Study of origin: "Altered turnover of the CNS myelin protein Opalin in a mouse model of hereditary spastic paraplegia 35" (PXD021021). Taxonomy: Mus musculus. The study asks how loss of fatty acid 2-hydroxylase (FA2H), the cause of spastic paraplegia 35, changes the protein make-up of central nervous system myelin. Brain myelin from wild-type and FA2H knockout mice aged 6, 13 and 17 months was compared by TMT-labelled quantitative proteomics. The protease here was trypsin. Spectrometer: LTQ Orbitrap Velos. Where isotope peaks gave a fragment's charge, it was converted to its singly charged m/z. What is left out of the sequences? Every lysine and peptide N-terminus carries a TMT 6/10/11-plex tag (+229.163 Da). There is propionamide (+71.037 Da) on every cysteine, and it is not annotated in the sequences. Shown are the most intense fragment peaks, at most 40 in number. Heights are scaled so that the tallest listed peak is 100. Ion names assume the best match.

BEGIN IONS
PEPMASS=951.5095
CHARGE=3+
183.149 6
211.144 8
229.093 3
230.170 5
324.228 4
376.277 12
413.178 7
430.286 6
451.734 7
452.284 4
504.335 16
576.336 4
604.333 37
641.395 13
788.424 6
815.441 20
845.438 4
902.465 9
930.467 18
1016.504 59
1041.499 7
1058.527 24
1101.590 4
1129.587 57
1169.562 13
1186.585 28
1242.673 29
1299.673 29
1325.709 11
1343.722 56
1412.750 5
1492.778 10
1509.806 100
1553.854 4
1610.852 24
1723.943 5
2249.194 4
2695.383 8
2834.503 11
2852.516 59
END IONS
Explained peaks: 376.277 = y(1) +K, 504.335 = y(2) +Q, 641.395 = y(3) +H, 815.441 = y(4) +C, 930.467 = y(5) +D, 1058.527 = y(6) +Q, 1186.585 = y(7) +Q, 1299.673 = y(8) +L, 1412.750 = y(9) +L, 1509.806 = y(10) +P, 1610.852 = y(11) +T, 1723.943 = y(12) +L, 2249.194 = y(18), 430.286 = b(2) +SL, 604.333 = b(3) +C, 788.424 = b(5) +PS, 845.438 = b(6) +G, 902.465 = b(7) +G, 1016.504 = b(8) +N, 1129.587 = b(9) +I, 1242.673 = b(10) +L, 1343.722 = b(11) +T, 1553.854 = b(13) +PL, 1041.499 = y(6)-17, 1169.562 = y(7)-17, 1492.778 = y(10)-17, 1325.709 = b(11)-18, 576.336 = a(3), 1101.590 = a(9), 2852.516 = precursor, 183.149 = int(PL-28), 211.144 = int(PL), 229.093 = int(GGN), 324.228 = int(PLL), 413.178 = int(PSGGN), 452.284 = int(PLLQ), 230.170 = whole tag
Peptide candidates:
* SLCPSGGNILTPLLQQDCHQK (confident)
Mods: only the fixed ones; Calculated monoisotopic mass: 2851.5090 Da; Error: -0.8 ppm; Explained intensity: 96%; Protein: CD81 antigen (Cd81, P35762); Protein positions: 173-193; Protein's organism: Mus musculus; Neutral mass: 2851.507 Da